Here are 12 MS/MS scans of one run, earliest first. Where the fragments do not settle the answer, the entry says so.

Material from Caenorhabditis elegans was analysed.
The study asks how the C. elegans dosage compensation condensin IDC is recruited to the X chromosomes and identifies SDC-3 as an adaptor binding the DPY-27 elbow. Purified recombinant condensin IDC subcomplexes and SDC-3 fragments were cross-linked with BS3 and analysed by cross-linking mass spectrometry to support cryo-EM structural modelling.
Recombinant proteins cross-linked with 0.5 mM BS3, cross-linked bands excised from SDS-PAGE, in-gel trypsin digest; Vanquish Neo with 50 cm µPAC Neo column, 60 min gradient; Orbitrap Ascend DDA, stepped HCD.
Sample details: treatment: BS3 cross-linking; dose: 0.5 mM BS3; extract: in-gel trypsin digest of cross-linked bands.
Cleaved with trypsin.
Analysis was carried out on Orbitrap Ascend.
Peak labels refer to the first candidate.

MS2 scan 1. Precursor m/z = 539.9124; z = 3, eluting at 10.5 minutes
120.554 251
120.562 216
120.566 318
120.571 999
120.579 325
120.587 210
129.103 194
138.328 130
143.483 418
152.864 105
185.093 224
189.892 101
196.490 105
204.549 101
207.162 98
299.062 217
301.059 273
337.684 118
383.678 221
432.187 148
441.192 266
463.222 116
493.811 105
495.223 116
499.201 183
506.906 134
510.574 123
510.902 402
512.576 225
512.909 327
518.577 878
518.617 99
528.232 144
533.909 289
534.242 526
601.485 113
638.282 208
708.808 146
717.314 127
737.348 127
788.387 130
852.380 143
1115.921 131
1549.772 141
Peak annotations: y5+ 638.282 | y6+ 737.348 | y7+ 852.380 | y8++ 495.223 | y13+++ 510.902 | b2+ 185.093 | b7++ 383.678 | b8++ 441.192 | y1-H2O+ 129.103 | y8-CH4SO++ 463.222 | y12-NH3++ 708.808 | b8-H2O++ 432.187 | precursor-CH4SO+++ 518.577 | precursor-H2O+++ 533.909 | precursor-NH3+++ 534.242
Match: SPN[Deamidated]KSNHDVNETM[Oxidation]K [about even, 45%]; else SPNKSN[Deamidated]HDVNETM[Oxidation]K [less likely, 35%]
Observed mass: 1616.715 Da

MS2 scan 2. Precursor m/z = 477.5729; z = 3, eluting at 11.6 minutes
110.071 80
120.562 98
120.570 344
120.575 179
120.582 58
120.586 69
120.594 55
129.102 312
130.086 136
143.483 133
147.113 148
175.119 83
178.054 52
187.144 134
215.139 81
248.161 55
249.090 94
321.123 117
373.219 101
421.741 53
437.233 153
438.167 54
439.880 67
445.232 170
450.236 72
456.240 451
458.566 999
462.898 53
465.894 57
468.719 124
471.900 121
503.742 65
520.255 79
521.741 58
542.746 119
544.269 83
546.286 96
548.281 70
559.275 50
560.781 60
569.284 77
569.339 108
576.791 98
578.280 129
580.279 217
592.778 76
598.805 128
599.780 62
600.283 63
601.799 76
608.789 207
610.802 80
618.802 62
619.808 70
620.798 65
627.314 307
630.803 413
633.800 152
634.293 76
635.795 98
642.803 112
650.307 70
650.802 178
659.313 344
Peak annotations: y1+ 147.113 | y2+ 248.161 | y8++ 544.269 | y9++ 608.789 | y10++ 659.313 | y10+++ 439.880 | b2+ 215.139 | b8++ 542.746 | b10++ 642.803 | y1-H2O+ 129.102 | y1-NH3+ 130.086 | y9-CH4SO++ 576.791 | y9-H2O++ 599.780 | y9-NH3++ 600.283 | y10-CH4SO++ 627.314 | y10-H2O++ 650.307 | y10-NH3++ 650.802 | b10-H2O++ 633.800 | b10-NH3++ 634.293 | a2+ 187.144 | precursor-CH4SO+++ 456.240 | precursor-NH3+++ 471.900 | immonium H 110.071
Match: LTENRH[Carbamidomethyl]EM[Oxidation]VTK [about even, 50%]; else LTENRHE[Carbamidomethyl]M[Oxidation]VTK [less likely, 20%]
Observed mass: 1429.697 Da

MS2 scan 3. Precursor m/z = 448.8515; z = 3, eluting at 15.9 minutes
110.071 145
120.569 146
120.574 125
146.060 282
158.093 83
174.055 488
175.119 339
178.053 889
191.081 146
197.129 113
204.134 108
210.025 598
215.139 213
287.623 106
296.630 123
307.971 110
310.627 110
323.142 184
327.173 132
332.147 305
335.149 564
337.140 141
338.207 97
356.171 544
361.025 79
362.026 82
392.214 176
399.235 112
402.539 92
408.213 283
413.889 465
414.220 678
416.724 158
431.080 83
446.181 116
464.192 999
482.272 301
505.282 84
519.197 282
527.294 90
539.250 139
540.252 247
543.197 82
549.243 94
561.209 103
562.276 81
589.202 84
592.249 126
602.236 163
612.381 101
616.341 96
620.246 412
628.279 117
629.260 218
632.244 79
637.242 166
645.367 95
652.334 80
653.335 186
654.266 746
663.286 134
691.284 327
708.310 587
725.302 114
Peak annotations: y1+ 175.119 | y2+ 335.149 | y3+ 464.192 | y4+ 654.266 | y5+ 725.302 | y8++ 549.243 | y9++ 629.260 | b4+ 519.197 | b5+ 620.246 | b5++ 310.627 | b6+ 691.284 | y1-NH3+ 158.093 | y3-H2O+ 446.181 | y4-NH3+ 637.242 | b5-H2O+ 602.236 | b6-H2O++ 337.140 | a5+ 592.249 | a6+ 663.286
Match: SC[Carbamidomethyl]RDTAW[Trp->Kynurenin]EC[Carbamidomethyl]R [highly likely, 90%]
Molecular formula: C51H81N19O20S2; Calculated monoisotopic mass: 1343.5347 Da; Bond coverage: 8 of 9; Protein match: Condensin complex subunit capg-1 (capg-1, G5EFJ4); Observed mass: 1343.533 Da

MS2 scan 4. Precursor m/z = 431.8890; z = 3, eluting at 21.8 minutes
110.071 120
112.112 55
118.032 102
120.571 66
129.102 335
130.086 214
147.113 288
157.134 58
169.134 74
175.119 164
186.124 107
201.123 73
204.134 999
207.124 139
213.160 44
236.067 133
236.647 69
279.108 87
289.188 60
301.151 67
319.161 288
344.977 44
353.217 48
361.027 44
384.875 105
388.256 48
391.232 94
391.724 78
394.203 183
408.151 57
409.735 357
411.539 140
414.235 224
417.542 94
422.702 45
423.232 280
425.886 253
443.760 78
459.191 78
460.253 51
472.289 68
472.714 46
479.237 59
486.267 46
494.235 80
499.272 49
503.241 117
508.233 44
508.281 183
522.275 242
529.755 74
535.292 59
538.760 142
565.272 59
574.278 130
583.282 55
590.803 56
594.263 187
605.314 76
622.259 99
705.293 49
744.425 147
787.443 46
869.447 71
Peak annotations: y1+ 147.113 | y3+ 289.188 | y7+ 787.443 | y8++ 443.760 | y9++ 508.281 | y10+++ 384.875 | b2+ 279.108 | b3+ 408.151 | b8++ 503.241 | b9++ 538.760 | b10++ 574.278 | y1-H2O+ 129.102 | y1-NH3+ 130.086 | y2-NH3+ 201.123 | y9-H2O++ 499.272 | b8-H2O++ 494.235 | b9-H2O++ 529.755 | b10-H2O++ 565.272 | precursor-H2O+++ 425.886 | immonium H 110.071
Match: [Delta:H(2)C(2)]-DHEVNIRDAAK [highly likely, 85%]
Calculated monoisotopic mass: 1292.6473 Da; Bond coverage: 7 of 10; Protein match: Condensin complex subunit capg-1 (capg-1, G5EFJ4); Observed mass: 1292.645 Da

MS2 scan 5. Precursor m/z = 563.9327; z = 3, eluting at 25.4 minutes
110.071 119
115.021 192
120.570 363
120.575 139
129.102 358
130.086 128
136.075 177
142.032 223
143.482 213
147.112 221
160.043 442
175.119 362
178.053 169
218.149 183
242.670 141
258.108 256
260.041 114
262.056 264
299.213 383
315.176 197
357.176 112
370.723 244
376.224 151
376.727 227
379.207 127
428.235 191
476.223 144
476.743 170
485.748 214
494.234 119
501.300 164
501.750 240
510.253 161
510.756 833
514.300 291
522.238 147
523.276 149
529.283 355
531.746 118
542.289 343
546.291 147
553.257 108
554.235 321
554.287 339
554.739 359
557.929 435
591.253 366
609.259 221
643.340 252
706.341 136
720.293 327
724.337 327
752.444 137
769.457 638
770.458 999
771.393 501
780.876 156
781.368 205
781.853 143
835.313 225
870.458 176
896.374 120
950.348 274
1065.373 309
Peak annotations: none
Match: no peptide assigned
Observed mass: 1688.776 Da

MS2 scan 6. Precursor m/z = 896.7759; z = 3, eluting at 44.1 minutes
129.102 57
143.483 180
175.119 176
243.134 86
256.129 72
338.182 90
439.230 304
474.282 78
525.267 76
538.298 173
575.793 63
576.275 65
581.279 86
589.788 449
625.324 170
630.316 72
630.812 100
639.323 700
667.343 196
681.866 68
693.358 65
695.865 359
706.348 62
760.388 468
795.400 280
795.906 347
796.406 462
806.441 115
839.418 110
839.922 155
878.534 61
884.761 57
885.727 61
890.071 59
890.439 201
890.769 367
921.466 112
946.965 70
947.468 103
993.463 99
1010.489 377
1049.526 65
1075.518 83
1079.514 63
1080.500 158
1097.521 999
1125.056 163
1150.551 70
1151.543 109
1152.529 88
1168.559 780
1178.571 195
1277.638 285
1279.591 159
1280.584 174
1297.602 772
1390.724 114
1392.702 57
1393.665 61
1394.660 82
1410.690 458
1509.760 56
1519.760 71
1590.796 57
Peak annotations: y1+ 175.119 | y2+ 338.182 | y3+ 439.230 | y4+ 538.298 | y5+ 667.343 | y6+ 795.400 | y8+ 1010.489 | y9+ 1097.521 | y10+ 1168.559 | y11+ 1297.602 | y12+ 1410.690 | y13+ 1509.760 | b13++ 796.406 | b14++ 839.922 | b16++ 947.468 | y8-NH3+ 993.463 | y9-H2O+ 1079.514 | y9-NH3+ 1080.500 | y10-H2O+ 1150.551 | y10-NH3+ 1151.543 | y10-NH3++ 576.275 | y11-H2O+ 1279.591 | y11-NH3+ 1280.584 | y12-NH3+ 1393.665 | b2-H2O+ 256.129 | b9-H2O++ 581.279 | b10-H2O++ 630.812 | precursor-H2O+++ 890.769 | EL internal 243.134 | y12-NH3+ iso1 1394.660
Match: SK[Carboxymethyl]KYELDQEVIEASNTQEVTYR [about even, 50%]; else SKK[Carboxymethyl]YELDQEVIEASNTQEVTYR [less likely, 20%]
Observed mass: 2687.306 Da

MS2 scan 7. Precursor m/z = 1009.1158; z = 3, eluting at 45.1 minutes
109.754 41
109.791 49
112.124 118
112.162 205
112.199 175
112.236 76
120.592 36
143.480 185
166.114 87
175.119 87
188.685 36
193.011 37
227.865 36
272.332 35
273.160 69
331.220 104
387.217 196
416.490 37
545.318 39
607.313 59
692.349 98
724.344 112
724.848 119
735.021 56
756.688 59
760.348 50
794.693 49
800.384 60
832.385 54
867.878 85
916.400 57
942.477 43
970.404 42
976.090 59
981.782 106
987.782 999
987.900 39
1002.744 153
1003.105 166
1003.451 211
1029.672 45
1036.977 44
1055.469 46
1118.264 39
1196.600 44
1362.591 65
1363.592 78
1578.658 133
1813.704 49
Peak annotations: y1+ 175.119 | y2+ 331.220 | y2++ 166.114 | y4+ 545.318 | y4++ 273.160 | y6++ 387.217 | y10++ 607.313 | y12++ 724.344 | y14++ 832.385 | y18++ 1055.469 | b8+ 916.400 | b12+ 1362.591 | b14+ 1578.658 | y10-NH3+ 1196.600 | y12-CH4SO++ 692.349 | y14-CH4SO++ 800.384 | precursor-CH4SO+++ 987.782 | precursor-H2O+++ 1003.105 | y12++ iso1 724.848 | b12+ iso1 1363.592
Match: [Acetyl]-ALTSDDDRPYADTDSM[Oxidation]PEVDLDVDRR [less likely, 35%]
Observed mass: 3024.326 Da

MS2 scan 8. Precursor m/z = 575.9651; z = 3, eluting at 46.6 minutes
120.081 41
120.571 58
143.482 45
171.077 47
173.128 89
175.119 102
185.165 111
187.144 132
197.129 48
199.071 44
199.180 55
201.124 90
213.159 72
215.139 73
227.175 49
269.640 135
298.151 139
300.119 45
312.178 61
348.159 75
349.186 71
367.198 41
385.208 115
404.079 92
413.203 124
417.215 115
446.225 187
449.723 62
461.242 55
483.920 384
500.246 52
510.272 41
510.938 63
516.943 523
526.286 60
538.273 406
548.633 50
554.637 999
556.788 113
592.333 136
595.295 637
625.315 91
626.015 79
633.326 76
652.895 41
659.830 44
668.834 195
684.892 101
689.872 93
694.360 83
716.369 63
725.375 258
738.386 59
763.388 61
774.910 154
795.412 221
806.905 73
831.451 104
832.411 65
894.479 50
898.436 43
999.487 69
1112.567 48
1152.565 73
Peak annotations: y1+ 175.119 | y2+ 312.178 | y4+ 595.295 | y4++ 298.151 | y5+ 694.360 | y6+ 795.412 | y7+ 894.479 | y9+ 1152.565 | y10++ 633.326 | y11++ 689.872 | y12++ 763.388 | y13++ 806.905 | y13+++ 538.273 | b2+ 201.124 | b3+ 348.159 | b4+ 461.242 | b7+ 832.411 | y13-CH4SO++ 774.910 | a2+ 173.128 | precursor-CH4SO+++ 554.637
Match: LSM[Oxidation]IIEEVTVPE[Carbamidomethyl]HR [more likely than not, 65%]; else LSM[Oxidation]IIEEVTVPEH[Carbamidomethyl]R [less likely, 10%]
Observed mass: 1724.873 Da

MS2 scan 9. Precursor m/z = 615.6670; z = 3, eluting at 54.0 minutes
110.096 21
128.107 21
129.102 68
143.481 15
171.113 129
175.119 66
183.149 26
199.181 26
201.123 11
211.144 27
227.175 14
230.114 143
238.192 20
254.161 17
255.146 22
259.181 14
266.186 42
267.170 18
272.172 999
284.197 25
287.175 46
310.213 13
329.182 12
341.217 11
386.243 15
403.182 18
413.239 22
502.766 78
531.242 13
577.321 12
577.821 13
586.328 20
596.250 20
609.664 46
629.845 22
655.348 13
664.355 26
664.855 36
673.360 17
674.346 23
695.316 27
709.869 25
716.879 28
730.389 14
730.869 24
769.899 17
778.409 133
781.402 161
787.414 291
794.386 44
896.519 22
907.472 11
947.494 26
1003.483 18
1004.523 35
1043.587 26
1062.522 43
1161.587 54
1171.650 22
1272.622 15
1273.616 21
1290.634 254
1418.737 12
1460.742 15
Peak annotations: y1+ 175.119 | y2+ 272.172 | y6+ 674.346 | y12++ 716.879 | y13++ 781.402 | b2+ 284.197 | b3+ 413.239 | b7+ 896.519 | b8+ 1043.587 | b9+ 1171.650 | b9++ 586.328 | b10++ 629.845 | b11++ 673.360 | b13++ 787.414 | y2-H2O+ 254.161 | y2-NH3+ 255.146 | b2-H2O+ 266.186 | b2-NH3+ 267.170 | b9-H2O++ 577.321 | b11-H2O++ 664.355 | b13-H2O++ 778.409 | a1+ 128.107 | precursor-H2O+++ 609.664 | SI internal 201.123 | SSID internal 403.182 | b9-H2O++ iso1 577.821 | b11-H2O++ iso1 664.855
Match: [Acetyl]-LKEVDRIFQSSIDPR [highly likely, 85%]
Molecular formula: C81H133N23O26; Calculated monoisotopic mass: 1843.9792 Da; Bond coverage: 9 of 14; Protein match: Mitotic chromosome and X-chromosome-associated protein mix-1 (mix-1, Q09591); Observed mass: 1843.979 Da

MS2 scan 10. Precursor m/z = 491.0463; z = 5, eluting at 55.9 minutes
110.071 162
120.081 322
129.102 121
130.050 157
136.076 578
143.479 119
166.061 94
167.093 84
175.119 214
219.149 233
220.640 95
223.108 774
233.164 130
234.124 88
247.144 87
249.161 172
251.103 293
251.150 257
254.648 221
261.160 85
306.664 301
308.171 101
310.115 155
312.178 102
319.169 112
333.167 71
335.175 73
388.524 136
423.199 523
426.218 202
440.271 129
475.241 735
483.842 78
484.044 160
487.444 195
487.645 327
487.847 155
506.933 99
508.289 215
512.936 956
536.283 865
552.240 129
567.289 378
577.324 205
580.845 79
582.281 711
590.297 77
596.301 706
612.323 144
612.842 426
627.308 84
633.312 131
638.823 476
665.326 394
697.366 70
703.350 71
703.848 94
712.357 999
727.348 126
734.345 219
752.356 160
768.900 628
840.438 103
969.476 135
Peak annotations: y1+ 175.119 | y2+ 312.178 | y3+ 440.271 | y3++ 220.640 | y5+ 612.323 | y5++ 306.664 | y6+ 727.348 | y7+ 840.438 | y8+ 969.476 | y9++ 582.281 | y9+++ 388.524 | y10++ 638.823 | y10+++ 426.218 | y11++ 712.357 | y11+++ 475.241 | y12++ 768.900 | y12+++ 512.936 | y13+++ 567.289 | y14+++ 596.301 | b2+ 251.150 | b3+ 308.171 | b4+ 423.199 | b5+ 536.283 | b6+ 665.326 | b6++ 333.167 | b7+ 752.356 | y11-H2O++ 703.350 | y11-NH3++ 703.848 | a5+ 508.289 | precursor-H2O^5 487.444 | precursor-NH3^5 487.645 | SY-CO internal 223.108 | IF-CO internal 233.164 | SY internal 251.103 | IF internal 261.160 | HGD internal 310.115 | H[Carbamidomethyl]ELD internal 552.240 | immonium H 110.071 | immonium F 120.081 | immonium Y 136.076 | precursor-NH3^5 iso1 487.847
Match: IHGDLESYIFLH[Carbamidomethyl]ELDGDKHR [more likely than not, 70%]
Observed mass: 2450.195 Da

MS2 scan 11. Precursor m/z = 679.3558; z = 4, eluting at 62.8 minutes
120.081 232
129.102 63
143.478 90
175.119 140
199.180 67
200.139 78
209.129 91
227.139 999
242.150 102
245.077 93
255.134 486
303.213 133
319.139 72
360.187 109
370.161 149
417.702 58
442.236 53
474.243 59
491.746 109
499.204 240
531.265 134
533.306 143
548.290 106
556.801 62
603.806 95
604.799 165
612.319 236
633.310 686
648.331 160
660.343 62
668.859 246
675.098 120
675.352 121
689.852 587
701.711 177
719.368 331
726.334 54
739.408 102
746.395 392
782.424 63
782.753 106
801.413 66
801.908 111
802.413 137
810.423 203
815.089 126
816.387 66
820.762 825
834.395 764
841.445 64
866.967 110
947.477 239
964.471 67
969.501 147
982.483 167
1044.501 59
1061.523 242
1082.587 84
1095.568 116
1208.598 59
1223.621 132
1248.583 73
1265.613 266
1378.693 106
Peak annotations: y1+ 175.119 | y2+ 303.213 | y4+ 533.306 | y5+ 648.331 | y6+ 719.368 | y6++ 360.187 | y7+ 834.395 | y7++ 417.702 | y8+ 947.477 | y8++ 474.243 | y9+ 1061.523 | y9++ 531.265 | y10+ 1208.598 | y10++ 604.799 | y11+ 1265.613 | y11++ 633.310 | y12+ 1378.693 | y12++ 689.852 | y13++ 746.395 | y14++ 810.423 | y15++ 866.967 | y18+++ 701.711 | y19+++ 739.408 | y20+++ 782.424 | y21+++ 820.762 | b2+ 255.134 | b3+ 370.161 | b4+ 499.204 | b6+ 726.334 | b8+ 982.483 | b8++ 491.746 | b9+ 1095.568 | b9++ 548.290 | b10+ 1223.621 | b10++ 612.319 | b11++ 668.859 | y7-H2O+ 816.387 | y9-NH3+ 1044.501 | y11-NH3+ 1248.583 | y14-H2O++ 801.413 | y14-NH3++ 801.908 | b8-H2O+ 964.471 | b10-NH3++ 603.806 | b11-NH3++ 660.343 | a2+ 227.139 | precursor-NH3++++ 675.098 | QL internal 242.150 | DE internal 245.077 | GFN internal 319.139 | immonium F 120.081 | precursor-NH3++++ iso1 675.352 | y20+++ iso1 782.753 | y14-NH3++ iso1 802.413
Match: [Delta:H(2)C(2)]-EVDEINKQLQLLGFNIDADTEKR [highly likely, 85%]
Calculated monoisotopic mass: 2713.3923 Da; Bond coverage: 19 of 22; Protein match: Mitotic chromosome and X-chromosome-associated protein mix-1 (mix-1, Q09591); Observed mass: 2713.394 Da

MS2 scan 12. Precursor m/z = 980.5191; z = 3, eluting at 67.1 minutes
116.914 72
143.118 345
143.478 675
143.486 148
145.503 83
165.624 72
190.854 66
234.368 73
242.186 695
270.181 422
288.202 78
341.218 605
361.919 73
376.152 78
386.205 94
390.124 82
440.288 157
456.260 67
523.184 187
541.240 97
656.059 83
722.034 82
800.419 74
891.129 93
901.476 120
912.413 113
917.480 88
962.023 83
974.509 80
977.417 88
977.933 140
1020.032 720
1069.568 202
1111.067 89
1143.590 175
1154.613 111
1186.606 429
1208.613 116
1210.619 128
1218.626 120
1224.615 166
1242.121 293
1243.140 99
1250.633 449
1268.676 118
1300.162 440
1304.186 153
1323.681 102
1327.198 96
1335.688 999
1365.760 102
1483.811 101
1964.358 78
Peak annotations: y6+ 800.419 | y12+ 1483.811 | y17++ 1020.032 | y18++ 1069.568 | y20++ 1186.606 | y21++ 1250.633 | y22++ 1300.162 | y23++ 1335.688 | b2+ 270.181 | b3+ 341.218 | b4+ 440.288 | b8+ 901.476 | y10-H2O+ 1210.619 | y20-CH4SO++ 1154.613 | y21-CH4SO++ 1218.626 | y21-NH3++ 1242.121 | b12-H2O+ 1323.681 | a1+ 143.118 | a2+ 242.186 | precursor-H2O+++ 974.509 | AVQS internal 386.205
Match: [Carbamidomethyl]-LVAVQSM[Oxidation]VPLETDVRLLSDIVYYDK [less likely, 30%]
Observed mass: 2938.535 Da